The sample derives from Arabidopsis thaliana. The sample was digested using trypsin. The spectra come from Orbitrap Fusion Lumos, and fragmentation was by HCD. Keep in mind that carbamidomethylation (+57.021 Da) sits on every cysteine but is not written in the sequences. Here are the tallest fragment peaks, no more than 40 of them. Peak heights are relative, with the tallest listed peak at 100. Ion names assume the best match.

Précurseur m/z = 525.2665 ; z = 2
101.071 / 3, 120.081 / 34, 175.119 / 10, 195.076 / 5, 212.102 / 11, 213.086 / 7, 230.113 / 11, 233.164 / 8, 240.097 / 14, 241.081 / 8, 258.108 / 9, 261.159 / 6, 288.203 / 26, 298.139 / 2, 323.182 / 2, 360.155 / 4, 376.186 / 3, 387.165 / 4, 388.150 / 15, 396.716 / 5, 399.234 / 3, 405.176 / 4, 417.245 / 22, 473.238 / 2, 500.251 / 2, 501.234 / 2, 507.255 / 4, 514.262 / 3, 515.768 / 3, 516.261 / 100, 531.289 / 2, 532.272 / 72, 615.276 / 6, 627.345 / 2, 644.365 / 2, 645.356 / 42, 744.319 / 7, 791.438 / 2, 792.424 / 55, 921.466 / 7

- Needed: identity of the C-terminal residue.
  It is arginine (R).

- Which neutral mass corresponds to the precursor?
  Evaluating 2 × (m/z − 1.00728) gives 1048.518 Da.

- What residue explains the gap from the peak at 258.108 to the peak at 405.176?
  The distance between the peaks is 147.068, which fits the residue mass of phenylalanine (F), 147.068.

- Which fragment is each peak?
  y1 +R 175.119 | y2 +I 288.203 | y3 +E 417.245 | y4 +N[Deamidated] 532.272 | y5 +L 645.356 | y5 2+ 323.182 | y6 +F 792.424 | y6 2+ 396.716 | y7 +E 921.466 | b2 +QE 258.108 | b3 +F 405.176 | y3-H2O 399.234 | y4-H2O 514.262 | y5-H2O 627.345 | b2-H2O 240.097 | b2-NH3 241.081 | b3-H2O 387.165 | b3-NH3 388.150 | b4-H2O 500.251 | b4-NH3 501.234 | b5-H2O 615.276 | b6-H2O 744.319 | a1 101.071 | a2 230.113 | prec-H2O 2+ 516.261 | int. FL-CO 233.164 | int. FL 261.159 | int. FLN[Deamidated] 376.186 | F immonium 120.081

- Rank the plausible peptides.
  QEFLN[Deamidated]EIR
Assignment confidence: 99%

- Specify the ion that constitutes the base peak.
  The signal at m/z 516.261 corresponds to prec-H2O 2+, namely the whole peptide after loss of water.

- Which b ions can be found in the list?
  b2 and b3.